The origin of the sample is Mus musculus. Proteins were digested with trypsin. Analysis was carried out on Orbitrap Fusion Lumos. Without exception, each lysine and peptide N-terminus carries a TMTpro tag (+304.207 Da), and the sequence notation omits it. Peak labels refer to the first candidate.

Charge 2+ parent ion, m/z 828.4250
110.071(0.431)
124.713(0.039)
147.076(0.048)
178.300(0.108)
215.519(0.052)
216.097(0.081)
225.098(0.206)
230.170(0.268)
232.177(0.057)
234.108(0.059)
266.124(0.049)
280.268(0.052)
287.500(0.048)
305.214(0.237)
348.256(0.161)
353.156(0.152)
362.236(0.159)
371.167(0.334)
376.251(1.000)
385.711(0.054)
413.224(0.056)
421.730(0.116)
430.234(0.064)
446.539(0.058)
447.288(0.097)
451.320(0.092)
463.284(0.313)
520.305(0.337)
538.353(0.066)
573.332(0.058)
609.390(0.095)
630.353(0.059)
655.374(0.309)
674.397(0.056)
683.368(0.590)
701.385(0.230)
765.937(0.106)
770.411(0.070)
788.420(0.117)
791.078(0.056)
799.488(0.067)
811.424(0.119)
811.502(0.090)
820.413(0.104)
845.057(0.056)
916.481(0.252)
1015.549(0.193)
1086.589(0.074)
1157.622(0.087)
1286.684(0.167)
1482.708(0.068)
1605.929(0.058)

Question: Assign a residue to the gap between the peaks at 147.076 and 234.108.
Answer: The two peaks differ by 87.032; this matches serine (S), residue mass 87.032.

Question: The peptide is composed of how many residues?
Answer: Length: 15 residues.

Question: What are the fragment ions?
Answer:
y1	147.08
y2	234.11
y3	371.17
b1	362.24
b3	573.33
b4	630.35
b5	701.39
b6	788.42
b8	916.48
b9	1015.55
b10	1086.59
b11	1157.62
y2-18	216.10
y3-18	353.16
b6-18	770.41
immonium H	110.07
cleaved tag	305.21

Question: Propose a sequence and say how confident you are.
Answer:
1) GPNGASAGVAAQHSQ | almost certain